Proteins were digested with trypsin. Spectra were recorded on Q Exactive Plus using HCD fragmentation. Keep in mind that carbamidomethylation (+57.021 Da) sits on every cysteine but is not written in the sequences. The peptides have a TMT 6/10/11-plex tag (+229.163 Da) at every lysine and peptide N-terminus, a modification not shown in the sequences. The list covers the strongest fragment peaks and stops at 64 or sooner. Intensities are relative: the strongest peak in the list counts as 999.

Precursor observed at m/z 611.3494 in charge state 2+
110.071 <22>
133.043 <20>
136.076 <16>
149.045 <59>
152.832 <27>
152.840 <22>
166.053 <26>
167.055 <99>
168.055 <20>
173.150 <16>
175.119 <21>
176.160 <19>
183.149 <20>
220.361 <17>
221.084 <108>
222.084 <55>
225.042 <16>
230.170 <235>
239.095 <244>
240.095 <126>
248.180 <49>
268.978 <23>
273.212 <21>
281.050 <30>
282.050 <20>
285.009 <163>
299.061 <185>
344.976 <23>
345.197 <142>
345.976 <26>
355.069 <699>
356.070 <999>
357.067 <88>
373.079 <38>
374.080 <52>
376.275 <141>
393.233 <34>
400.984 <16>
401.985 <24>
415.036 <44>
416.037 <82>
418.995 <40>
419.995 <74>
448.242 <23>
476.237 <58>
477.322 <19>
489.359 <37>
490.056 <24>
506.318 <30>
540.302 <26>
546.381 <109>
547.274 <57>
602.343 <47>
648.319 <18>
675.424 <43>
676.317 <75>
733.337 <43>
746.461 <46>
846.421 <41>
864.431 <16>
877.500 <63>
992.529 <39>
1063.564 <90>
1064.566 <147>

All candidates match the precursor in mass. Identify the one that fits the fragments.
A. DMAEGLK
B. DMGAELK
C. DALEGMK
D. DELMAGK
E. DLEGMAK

Final answer: A, DMAEGLK.

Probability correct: 0.99
Matched peaks: y1 (376.275), y2 (489.359), y3 (546.381), y4 (675.424), y5 (746.461), y6 (877.500), b1 (345.197), b2 (476.237), b3 (547.274), b4 (676.317), b5 (733.337), b6 (846.421), a2 (448.242), a4 (648.319), p-H2O(2+) (602.343), intact tag (230.170)